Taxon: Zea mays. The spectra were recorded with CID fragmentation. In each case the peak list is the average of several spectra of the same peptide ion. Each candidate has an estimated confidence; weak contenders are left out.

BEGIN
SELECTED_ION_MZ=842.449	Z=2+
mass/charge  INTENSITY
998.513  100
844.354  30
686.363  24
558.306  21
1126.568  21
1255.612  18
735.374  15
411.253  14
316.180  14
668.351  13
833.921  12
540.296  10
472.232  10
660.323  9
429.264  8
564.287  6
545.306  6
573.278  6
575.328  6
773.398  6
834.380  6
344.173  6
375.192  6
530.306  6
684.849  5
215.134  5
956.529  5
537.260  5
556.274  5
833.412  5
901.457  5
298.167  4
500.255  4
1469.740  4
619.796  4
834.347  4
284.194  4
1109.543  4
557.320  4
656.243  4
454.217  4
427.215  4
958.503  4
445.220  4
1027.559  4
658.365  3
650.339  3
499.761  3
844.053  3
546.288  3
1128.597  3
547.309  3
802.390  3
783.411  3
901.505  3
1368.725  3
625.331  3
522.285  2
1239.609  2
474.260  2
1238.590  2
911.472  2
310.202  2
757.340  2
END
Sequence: TITIEQPQLDAVAER
Confidence in the match: confident
Mods: none
Residues the ladder does not order: T1-I2, D10-A11, A13-R15
Fragment matches: 215.134 b(2); 316.180 b(3); 344.173 internal TIE; 375.192 y(3); 411.253 b(4)-H2O; 429.264 b(4); 454.217 internal PQLD; 472.232 internal TIEQ; 474.260 y(4); 499.761 y(9)++; 530.306 a(5); 540.296 b(5)-H2O; 558.306 b(5); 619.796 y(11)-NH3++; 658.365 a(6); 660.323 y(6); 668.351 b(6)-H2O; 684.849 y(12)++; 686.363 b(6); 735.374 y(13)++; 773.398 y(7); 783.411 b(7); 833.921 p-NH3++; 901.457 y(8); 911.472 b(8); 998.513 y(9); 1109.543 y(10)-NH3; 1126.568 y(10); 1238.590 y(11)-NH3; 1239.609 y(11)-NH3 M+1; 1255.612 y(11); 1469.740 y(13)